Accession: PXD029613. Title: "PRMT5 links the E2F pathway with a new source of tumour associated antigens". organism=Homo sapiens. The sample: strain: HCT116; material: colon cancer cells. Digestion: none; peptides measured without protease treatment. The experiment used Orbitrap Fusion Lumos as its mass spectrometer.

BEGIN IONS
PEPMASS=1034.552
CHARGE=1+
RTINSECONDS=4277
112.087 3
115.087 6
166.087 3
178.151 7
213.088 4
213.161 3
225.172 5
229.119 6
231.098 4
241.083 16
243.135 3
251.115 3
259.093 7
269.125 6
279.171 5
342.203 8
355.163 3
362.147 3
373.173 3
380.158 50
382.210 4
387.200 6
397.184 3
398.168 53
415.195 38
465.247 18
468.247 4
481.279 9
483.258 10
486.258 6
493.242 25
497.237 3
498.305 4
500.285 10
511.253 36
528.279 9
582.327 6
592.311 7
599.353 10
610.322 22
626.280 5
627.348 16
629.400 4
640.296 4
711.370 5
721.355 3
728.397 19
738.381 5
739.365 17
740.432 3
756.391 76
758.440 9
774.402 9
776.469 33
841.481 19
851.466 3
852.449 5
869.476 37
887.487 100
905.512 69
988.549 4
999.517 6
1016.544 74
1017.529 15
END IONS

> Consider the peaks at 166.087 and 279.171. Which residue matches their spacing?
The distance between the peaks is 113.084, which fits the residue mass of leucine or isoleucine (L/I), 113.084.

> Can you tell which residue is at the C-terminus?
That is phenylalanine (F).

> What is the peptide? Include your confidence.
EERIVELF (firm)

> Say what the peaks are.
{"R-17 immonium": 112.087, "y1": 166.087, "int IV": 213.161, "int VE": 229.119, "a2": 231.098, "int EL": 243.135, "b2": 259.093, "y2": 279.171, "int IVE": 342.203, "a3": 387.200, "b3": 415.195, "int ERIV": 498.305, "a4": 500.285, "b4-17": 511.253, "b4": 528.279, "a5": 599.353, "b5-17": 610.322, "b5": 627.348, "a6": 728.397, "b6-18": 738.381, "b6-17": 739.365, "b6": 756.391, "y6": 776.469, "a7": 841.481, "b7-18": 851.466, "b7-17": 852.449, "b7": 869.476, "y7": 905.512, "prec-18": 1016.544, "prec-17": 1017.529}

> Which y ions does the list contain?
y1, y2, y6 and y7.

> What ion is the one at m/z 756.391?
Peak m/z 756.391 -> b6: the first 6 residues (EERIVE), charge 1+.